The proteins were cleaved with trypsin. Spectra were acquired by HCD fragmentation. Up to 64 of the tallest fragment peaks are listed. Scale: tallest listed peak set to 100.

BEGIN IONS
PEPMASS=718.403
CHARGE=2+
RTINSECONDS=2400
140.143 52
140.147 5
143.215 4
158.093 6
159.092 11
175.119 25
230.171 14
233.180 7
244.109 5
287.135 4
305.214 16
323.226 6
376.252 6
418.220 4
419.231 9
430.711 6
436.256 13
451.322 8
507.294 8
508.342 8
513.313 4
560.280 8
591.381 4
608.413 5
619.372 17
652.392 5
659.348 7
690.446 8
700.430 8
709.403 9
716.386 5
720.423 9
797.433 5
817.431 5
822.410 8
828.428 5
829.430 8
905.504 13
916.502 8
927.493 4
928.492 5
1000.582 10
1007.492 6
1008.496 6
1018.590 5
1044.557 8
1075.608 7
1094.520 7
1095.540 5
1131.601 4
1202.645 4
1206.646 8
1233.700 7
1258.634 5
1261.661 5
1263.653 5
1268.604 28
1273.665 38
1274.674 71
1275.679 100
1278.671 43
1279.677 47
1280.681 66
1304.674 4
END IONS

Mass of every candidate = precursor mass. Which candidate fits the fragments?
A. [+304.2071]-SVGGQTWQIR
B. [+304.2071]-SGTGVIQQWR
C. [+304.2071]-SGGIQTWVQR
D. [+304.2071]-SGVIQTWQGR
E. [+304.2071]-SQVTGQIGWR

Candidate E. Matching the b and y ions to the spectrum gives 2 for A, 3 for B, 4 for C, 2 for D and 11 for E.

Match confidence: 99%
Assigned peaks: 158.093: y1-NH3; 159.092: imm(W); 175.119: y1; 305.214: intact tag; 418.220: y3; 591.381: a3; 619.372: b3; 709.403: precursor-H2O++; 716.386: y6; 720.423: b4; 817.431: y7; 905.504: b6; 916.502: y8; 1000.582: b7-H2O; 1018.590: b7; 1044.557: y9; 1075.608: b8